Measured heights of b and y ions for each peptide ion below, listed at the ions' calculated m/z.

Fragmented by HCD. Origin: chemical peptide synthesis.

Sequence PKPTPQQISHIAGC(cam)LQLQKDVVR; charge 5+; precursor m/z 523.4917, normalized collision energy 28
175.119 [9] = y1; 226.155 [21] = b2; 261.158 [12] = b5++; 274.187 [2] = y2; 323.208 [3] = b3; 325.187 [20] = b6++; 372.205 [14] = b10+++; 373.256 [8] = y3
389.216 [11] = b7++; 409.900 [12] = b11+++; 424.255 [11] = b4; 429.264 [3] = y7++; 433.579 [8] = b12+++; 488.283 [10] = y4; 489.274 [4] = b9++; 493.293 [5] = y8++
500.617 [9] = y13+++; 505.929 [7] = b14+++; 546.303 [17] = y14+++; 549.835 [3] = y9++; 557.804 [43] = b10++; 575.314 [16] = y15+++; 613.009 [40] = y16+++; 614.346 [6] = b11++
616.378 [15] = y5; 629.850 [21] = y10++; 649.367 [5] = b6; 655.695 [58] = y17+++; 658.361 [53] = y11++; 693.880 [100] = y12++; 698.381 [5] = y18+++; 730.732 [16] = y19+++
744.436 [9] = y6; 750.422 [16] = y13++; 758.390 [12] = b14++; 857.520 [8] = y7; 862.467 [8] = y15++

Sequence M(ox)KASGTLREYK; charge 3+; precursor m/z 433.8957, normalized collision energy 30
147.113 [27] = y1; 276.138 [11] = b2; 310.176 [40] = y2; 347.175 [7] = b3; 405.229 [2] = y6++; 431.234 [4] = b8++; 433.740 [20] = y7++; 477.256 [49] = y8++
495.755 [22] = b9++; 512.775 [100] = y9++; 576.822 [20] = y10++; 592.276 [2] = b6; 595.320 [5] = y4; 708.404 [5] = y5; 866.473 [10] = y7; 953.505 [11] = y8
1024.542 [2] = y9

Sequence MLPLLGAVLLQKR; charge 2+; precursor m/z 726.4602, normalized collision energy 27
175.119 [4] = y1; 245.132 [6] = b2; 303.214 [1] = y2; 342.185 [3] = b3; 431.272 [2] = y3; 455.269 [6] = b4; 499.329 [5] = y9++; 544.357 [3] = y4
568.353 [17] = b5; 604.398 [100] = y11++; 625.374 [1] = b6; 657.441 [5] = y5; 660.940 [3] = y12++; 696.411 [2] = b7; 756.509 [4] = y6; 795.480 [3] = b8
827.546 [4] = y7; 884.568 [23] = y8; 997.652 [7] = y9; 1021.648 [1] = b10; 1207.788 [9] = y11

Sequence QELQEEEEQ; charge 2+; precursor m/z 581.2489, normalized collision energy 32
147.076 [100] = y1; 258.108 [74] = b2; 276.119 [11] = y2; 371.193 [28] = b3; 499.251 [9] = b4; 628.294 [8] = b5; 757.336 [5] = b6; 886.379 [7] = b7

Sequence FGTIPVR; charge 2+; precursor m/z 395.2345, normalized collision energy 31
175.119 [19] = y1; 205.097 [17] = b2; 242.666 [1] = y4++; 274.187 [2] = y2; 306.145 [12] = b3; 321.700 [1] = y6++; 371.240 [100] = y3; 484.324 [18] = y4
585.372 [31] = y5; 642.393 [66] = y6

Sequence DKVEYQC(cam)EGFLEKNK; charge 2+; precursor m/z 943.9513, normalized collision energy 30
147.113 [22] = y1; 244.129 [100] = b2; 261.156 [91] = y2; 343.198 [83] = b3; 389.251 [55] = y3; 472.240 [61] = b4; 518.293 [49] = y4; 631.377 [32] = y5
635.304 [31] = b5; 708.335 [18] = y11++; 763.362 [18] = b6; 772.856 [35] = y12++; 813.877 [11] = b13++; 822.390 [71] = y13++; 835.467 [45] = y7; 870.898 [23] = b14++
886.438 [48] = y14++; 964.510 [19] = y8; 1052.435 [12] = b8; 1109.457 [8] = b9; 1124.541 [56] = y9; 1252.599 [34] = y10; 1256.525 [18] = b10; 1369.609 [14] = b11
1415.662 [31] = y11; 1498.652 [10] = b12; 1544.705 [19] = y12

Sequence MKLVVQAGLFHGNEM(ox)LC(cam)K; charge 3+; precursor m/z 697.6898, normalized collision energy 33
147.113 [66] = y1; 260.143 [100] = b2; 307.143 [75] = y2; 373.227 [91] = b3; 420.228 [30] = y3; 472.295 [17] = b4; 567.263 [13] = y4; 696.824 [35] = y12++
760.853 [31] = y13++; 810.387 [91] = y14++; 859.921 [40] = y15++; 867.370 [78] = y7; 916.463 [66] = y16++; 1004.429 [53] = y8; 1151.497 [37] = y9; 1321.603 [34] = y11

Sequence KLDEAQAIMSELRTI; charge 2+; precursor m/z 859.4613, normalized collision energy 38
233.150 [10] = y2; 242.186 [21] = b2; 357.213 [34] = b3; 389.251 [31] = y3; 486.256 [13] = b4; 502.335 [80] = y4; 557.293 [16] = b5; 631.377 [11] = y5
685.352 [8] = b6; 718.409 [40] = y6; 756.389 [12] = b7; 849.450 [97] = y7; 869.473 [8] = b8; 962.534 [71] = y8; 1033.571 [100] = y9; 1161.630 [69] = y10
1232.667 [53] = y11; 1361.709 [25] = y12; 1476.736 [30] = y13

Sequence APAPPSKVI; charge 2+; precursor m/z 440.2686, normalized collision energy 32
132.102 [8] = y1; 169.097 [86] = b2; 231.170 [5] = y2; 240.134 [19] = b3; 272.179 [2] = y5++; 320.705 [68] = y6++; 337.187 [3] = b4; 356.224 [1] = y7++
359.265 [4] = y3; 374.721 [1] = b8++; 404.750 [6] = y8++; 434.240 [1] = b5; 446.297 [2] = y4; 521.272 [2] = b6; 543.350 [25] = y5; 640.403 [100] = y6
649.367 [6] = b7; 711.440 [14] = y7; 748.435 [2] = b8; 808.493 [1] = y8

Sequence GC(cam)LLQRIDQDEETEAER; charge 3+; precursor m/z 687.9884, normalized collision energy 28
175.119 [6] = y1; 218.059 [54] = b2; 303.148 [3] = y5++; 304.162 [3] = y2; 331.143 [32] = b3; 364.697 [3] = b6++; 375.199 [11] = y3; 444.228 [7] = b4
478.753 [2] = b8++; 504.241 [10] = y4; 542.782 [2] = b9++; 553.733 [1] = y9++; 572.286 [2] = b5; 600.296 [6] = b10++; 605.289 [30] = y5; 611.247 [1] = y10++
664.817 [4] = b11++; 667.789 [1] = y11++; 728.387 [7] = b6; 734.332 [25] = y6; 745.840 [22] = y12++; 809.869 [59] = y13++; 841.471 [7] = b7; 863.374 [16] = y7
866.411 [100] = y14++; 922.953 [90] = y15++; 956.498 [8] = b8; 978.401 [15] = y8; 1084.557 [3] = b9; 1106.460 [6] = y9; 1199.584 [3] = b10; 1221.487 [6] = y10
1328.626 [1] = b11

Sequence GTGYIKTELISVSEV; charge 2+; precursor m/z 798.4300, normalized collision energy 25
118.086 [2] = y1; 247.129 [16] = y2; 334.161 [65] = y3; 379.161 [8] = b4; 433.229 [11] = y4; 482.261 [6] = b9++; 492.245 [15] = b5; 520.261 [31] = y5
538.803 [12] = b10++; 582.319 [24] = b11++; 609.353 [5] = y11++; 620.340 [6] = b6; 631.853 [3] = b12++; 633.345 [7] = y6; 675.369 [23] = b13++; 719.395 [2] = y13++
721.388 [2] = b7; 739.891 [6] = b14++; 850.430 [12] = b8; 963.515 [34] = b9; 1076.599 [100] = b10; 1104.615 [12] = y10; 1163.631 [27] = b11; 1217.699 [7] = y11
1262.699 [52] = b12; 1349.731 [23] = b13